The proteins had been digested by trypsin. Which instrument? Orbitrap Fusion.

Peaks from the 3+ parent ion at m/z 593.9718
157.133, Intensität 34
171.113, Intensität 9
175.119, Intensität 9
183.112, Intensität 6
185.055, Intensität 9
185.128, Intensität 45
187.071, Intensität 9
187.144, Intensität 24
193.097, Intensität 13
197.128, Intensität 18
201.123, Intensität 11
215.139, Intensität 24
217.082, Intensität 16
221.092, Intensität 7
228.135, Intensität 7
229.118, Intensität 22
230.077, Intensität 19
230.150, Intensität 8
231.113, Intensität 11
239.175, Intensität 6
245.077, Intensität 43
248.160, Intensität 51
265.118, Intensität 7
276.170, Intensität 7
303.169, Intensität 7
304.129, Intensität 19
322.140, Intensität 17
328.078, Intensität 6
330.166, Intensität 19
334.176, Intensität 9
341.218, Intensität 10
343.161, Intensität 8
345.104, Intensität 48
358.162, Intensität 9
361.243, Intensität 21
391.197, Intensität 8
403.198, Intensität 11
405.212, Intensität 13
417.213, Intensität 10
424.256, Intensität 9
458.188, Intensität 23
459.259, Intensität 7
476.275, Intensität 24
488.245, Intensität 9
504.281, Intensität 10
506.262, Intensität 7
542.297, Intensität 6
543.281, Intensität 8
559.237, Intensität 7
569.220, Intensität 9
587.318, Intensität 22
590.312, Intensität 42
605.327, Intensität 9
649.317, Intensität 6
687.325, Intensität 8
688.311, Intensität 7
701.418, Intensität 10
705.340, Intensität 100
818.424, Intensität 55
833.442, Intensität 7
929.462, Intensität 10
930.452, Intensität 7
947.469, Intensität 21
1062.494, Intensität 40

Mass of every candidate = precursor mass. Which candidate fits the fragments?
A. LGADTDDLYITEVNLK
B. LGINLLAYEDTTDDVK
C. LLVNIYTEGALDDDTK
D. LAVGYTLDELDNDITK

(D)

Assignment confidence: secure, 99%
Labelled peaks: 248.16 y(2) +TK, 361.24 y(3) +I, 476.28 y(4) +D, 590.31 y(5) +N, 705.34 y(6) +D, 818.42 y(7) +L, 947.47 y(8) +E, 1062.49 y(9) +D, 185.13 b(2) +LA, 341.22 b(4) +VG, 504.28 b(5) +Y, 605.33 b(6) +T, 833.44 b(8) +LD, 230.15 y(2)-H2O, 687.33 y(6)-H2O, 688.31 y(6)-NH3, 929.46 y(8)-H2O, 587.32 b(6)-H2O, 157.13 a(2), 171.11 int AV, 187.14 int TL-CO, 193.10 int GY-CO, 197.13 int TL-H2O, 201.12 int LD-CO, 215.14 int TL, 217.08 int DE-CO, 221.09 int GY, 228.14 int AVG, 229.12 int LD, 230.08 int DN, 245.08 int DE, 265.12 int YT, 304.13 int GYT-H2O, 322.14 int GYT, 330.17 int TLD, 343.16 int LDN, 345.10 int DND, 358.16 int LDE, 391.20 int AVGY, 458.19 int LDND